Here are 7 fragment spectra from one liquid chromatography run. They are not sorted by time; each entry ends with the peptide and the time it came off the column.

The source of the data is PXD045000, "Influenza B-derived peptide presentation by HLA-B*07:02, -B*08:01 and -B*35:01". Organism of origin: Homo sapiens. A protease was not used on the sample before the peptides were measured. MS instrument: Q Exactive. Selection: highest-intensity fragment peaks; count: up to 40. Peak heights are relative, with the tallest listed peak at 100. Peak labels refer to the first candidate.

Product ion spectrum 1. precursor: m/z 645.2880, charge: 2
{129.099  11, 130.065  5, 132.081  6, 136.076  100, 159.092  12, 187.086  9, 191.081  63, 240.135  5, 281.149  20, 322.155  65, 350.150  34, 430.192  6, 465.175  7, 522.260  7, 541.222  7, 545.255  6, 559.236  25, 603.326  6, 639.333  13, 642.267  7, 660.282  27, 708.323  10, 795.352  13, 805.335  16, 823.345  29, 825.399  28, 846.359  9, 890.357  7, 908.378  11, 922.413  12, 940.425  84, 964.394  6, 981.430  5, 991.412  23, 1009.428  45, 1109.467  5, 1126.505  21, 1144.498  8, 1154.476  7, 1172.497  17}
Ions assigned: 281.15 is y2 +YV, 639.33 is y5 +KET, 825.40 is y7 +GE, 940.43 is y8 +D, 1126.51 is y9 +W, 350.15 is b2 +YW, 465.18 is b3 +D, 908.38 is b7, 1009.43 is b8 +T, 1172.50 is b9 +Y, 922.41 is y8-18, 991.41 is b8-18, 1154.48 is b9-18, 322.16 is a2, 981.43 is a8, 1144.50 is a9, 430.19 is DGEK internal, 136.08 is imm. Y, 159.09 is imm. W
Interpretation: YWDGEKETYV (confident, 99%)
Eluted at 41.3 min

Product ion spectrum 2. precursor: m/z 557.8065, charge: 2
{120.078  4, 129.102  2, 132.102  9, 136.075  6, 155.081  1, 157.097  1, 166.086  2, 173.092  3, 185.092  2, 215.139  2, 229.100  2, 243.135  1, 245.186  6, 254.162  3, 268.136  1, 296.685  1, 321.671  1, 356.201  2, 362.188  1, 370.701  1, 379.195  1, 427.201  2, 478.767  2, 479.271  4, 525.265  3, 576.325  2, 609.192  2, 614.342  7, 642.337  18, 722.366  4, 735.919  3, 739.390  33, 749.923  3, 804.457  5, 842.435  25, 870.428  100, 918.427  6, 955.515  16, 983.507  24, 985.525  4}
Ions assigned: 132.10 is y1 +L, 245.19 is y2 +I, 254.16 is b2 +RP, 479.27 is b4 +PQ, 642.34 is b5 +Y, 321.67 is b5^2+, 739.39 is b6 +P, 870.43 is b7 +M, 983.51 is b8 +I, 722.37 is b6-17, 427.20 is b7-17^2+, 614.34 is a5, 842.44 is a7, 955.52 is a8, 229.10 is PM internal, 136.08 is imm. Y
Interpretation: RPPQYPMIL (confident, 99%)
Eluted at 49.5 min

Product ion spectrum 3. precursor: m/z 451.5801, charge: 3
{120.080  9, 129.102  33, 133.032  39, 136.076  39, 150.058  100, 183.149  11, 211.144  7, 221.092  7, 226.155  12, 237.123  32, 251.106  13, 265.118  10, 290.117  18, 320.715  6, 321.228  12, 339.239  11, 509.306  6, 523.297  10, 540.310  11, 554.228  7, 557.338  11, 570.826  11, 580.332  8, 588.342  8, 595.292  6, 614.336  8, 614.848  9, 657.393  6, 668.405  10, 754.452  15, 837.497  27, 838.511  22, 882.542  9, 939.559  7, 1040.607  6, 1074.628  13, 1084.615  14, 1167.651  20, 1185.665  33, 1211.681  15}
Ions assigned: 150.06 is y1 +M, 251.11 is y2 +T, 226.16 is b2 +KP, 339.24 is b3 +L, 540.31 is b5 +SN, 668.41 is b6 +K, 882.54 is b8 +LT, 290.12 is y3-18, 554.23 is y5-18, 321.23 is b3-18, 1084.62 is b10-18, 1185.67 is b11-18, 183.15 is PL-28 internal, 211.14 is PL internal, 221.09 is YG internal, 237.12 is TY-28 internal, 265.12 is TY internal, 136.08 is imm. Y
Interpretation: KPLSNKLTYGTM (confident, 99%)
Eluted at 30.8 min

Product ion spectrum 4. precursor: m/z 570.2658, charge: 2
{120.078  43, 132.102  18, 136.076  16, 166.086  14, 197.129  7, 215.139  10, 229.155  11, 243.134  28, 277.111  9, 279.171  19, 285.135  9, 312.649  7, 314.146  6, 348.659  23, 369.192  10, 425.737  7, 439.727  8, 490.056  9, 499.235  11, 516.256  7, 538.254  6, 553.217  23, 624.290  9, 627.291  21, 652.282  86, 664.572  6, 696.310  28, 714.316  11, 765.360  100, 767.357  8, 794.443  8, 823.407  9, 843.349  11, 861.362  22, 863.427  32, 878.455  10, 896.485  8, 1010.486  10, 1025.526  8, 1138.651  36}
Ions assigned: 166.09 is y1 +F, 279.17 is y2 +L, 285.14 is b2 +HF, 499.24 is b4 +DV, 627.29 is b5 +Q, 314.15 is b5^2+, 714.32 is b6 +S, 861.36 is b7 +M[+15.9949], 696.31 is b6-18, 348.66 is b6-18^2+, 843.35 is b7-18, 120.08 is imm. F
Interpretation: HFDVQSM[+15.9949]LF (confident, 99%)
Eluted at 54.7 min

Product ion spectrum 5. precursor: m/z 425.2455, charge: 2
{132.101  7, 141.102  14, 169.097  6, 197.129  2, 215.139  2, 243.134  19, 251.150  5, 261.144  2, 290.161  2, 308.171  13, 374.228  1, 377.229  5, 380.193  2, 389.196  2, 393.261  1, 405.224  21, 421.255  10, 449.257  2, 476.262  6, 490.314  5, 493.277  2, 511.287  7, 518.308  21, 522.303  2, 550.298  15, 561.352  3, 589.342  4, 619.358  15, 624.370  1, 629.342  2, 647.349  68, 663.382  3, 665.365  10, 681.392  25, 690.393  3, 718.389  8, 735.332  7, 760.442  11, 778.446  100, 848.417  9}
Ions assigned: 132.10 is y1 +L, 261.14 is y2 +E, 374.23 is y3 +L, 511.29 is y4 +H, 624.37 is y5 +L, 681.39 is y6 +G, 778.45 is y7 +P, 169.10 is b2 +AP, 476.26 is b5 +GLH, 589.34 is b6 +L, 718.39 is b7 +E, 243.13 is y2-18, 493.28 is y4-18, 663.38 is y6-18, 760.44 is y7-18, 141.10 is a2, 561.35 is a6, 690.39 is a7, 251.15 is LH internal, 308.17 is GLH internal, 380.19 is HLE internal, 405.22 is PGLH internal, 421.26 is GLHL internal, 518.31 is PGLHL internal, 647.35 is PGLHLE internal
Interpretation: APGLHLEL (confident, 99%)
Eluted at 49.4 min

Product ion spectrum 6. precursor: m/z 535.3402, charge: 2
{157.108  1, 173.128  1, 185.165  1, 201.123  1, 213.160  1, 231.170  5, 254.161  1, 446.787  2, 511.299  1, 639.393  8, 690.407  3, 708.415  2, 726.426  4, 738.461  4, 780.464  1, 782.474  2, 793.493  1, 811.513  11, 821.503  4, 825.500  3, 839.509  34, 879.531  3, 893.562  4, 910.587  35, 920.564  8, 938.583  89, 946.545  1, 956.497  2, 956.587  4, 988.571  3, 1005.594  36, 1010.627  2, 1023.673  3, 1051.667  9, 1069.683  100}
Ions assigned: 231.17 is y2 +VL, 254.16 is b2 +RP, 511.30 is b4 +KE, 639.39 is b5 +K, 726.43 is b6 +S, 839.51 is b7 +L, 938.58 is b8 +V, 213.16 is y2-18, 708.42 is b6-18, 821.50 is b7-18, 920.56 is b8-18, 811.51 is a7, 910.59 is a8
Interpretation: RPKEKSLVL (confident, 98%)
Eluted at 22.4 min

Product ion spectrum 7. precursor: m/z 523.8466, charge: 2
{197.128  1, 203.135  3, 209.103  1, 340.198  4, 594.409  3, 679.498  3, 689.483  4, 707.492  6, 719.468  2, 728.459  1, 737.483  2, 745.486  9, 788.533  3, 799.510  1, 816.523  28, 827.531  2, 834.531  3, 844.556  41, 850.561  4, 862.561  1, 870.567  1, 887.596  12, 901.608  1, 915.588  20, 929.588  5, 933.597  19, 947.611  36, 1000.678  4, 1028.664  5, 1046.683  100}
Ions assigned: 203.14 is y2 +AL, 340.20 is y3 +H, 737.48 is y6 +RKI, 850.56 is y7 +I, 947.61 is y8 +P, 197.13 is b2 +VP, 594.41 is b5 +IRK, 707.49 is b6 +I, 844.56 is b7 +H, 915.59 is b8 +A, 689.48 is b6-18, 827.53 is b7-17, 679.50 is a6, 887.60 is a8, 1046.68 is parent, 745.49 is PIRKIH internal
Interpretation: VPIRKIHAL (confident, 99%)
Eluted at 24.8 min